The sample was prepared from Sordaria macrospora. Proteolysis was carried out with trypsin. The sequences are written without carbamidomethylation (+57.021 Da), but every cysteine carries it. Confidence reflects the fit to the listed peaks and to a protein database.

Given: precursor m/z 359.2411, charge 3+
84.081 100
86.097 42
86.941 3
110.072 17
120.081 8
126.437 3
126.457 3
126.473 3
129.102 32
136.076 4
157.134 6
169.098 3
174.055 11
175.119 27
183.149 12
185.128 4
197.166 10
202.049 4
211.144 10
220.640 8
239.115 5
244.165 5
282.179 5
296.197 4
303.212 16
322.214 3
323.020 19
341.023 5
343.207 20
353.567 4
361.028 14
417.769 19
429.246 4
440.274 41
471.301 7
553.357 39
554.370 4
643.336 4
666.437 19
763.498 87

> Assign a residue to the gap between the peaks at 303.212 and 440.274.
The step is 137.062; histidine (H) has residue mass 137.059 and matches it.

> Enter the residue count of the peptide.
The peptide is 9 residues long.

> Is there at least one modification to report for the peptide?
No, there is none to report.

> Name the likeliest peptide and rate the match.
KLAPLLHKR
P(correct): 0.99

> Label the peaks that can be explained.
imm. K-NH3 at 84.081, y6 at 763.498, imm. L/I at 86.097, y3 at 440.274, y4 at 553.357, y1 at 175.119, y7++ at 417.769, y5 at 666.437, imm. H at 110.072, y2 at 303.212, int. PL-CO at 183.149, int. PL at 211.144, y3++ at 220.640, int. LA-CO at 157.134, int. LAP at 282.179, b3-NH3 at 296.197, precursor-NH3+++ at 353.567, int. LA at 185.128, int. AP at 169.098

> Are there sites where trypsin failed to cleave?
After K1 and K8; 2 in total.

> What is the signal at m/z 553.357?
The ion y4 accounts for m/z 553.357: the last 4 residues (LHKR), charge 1+.

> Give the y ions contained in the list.
y1, y2, y3, y4, y5, y6 and y7.

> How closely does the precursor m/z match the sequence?
The m/z should be 359.2415 in theory, so the error is -1.0 ppm.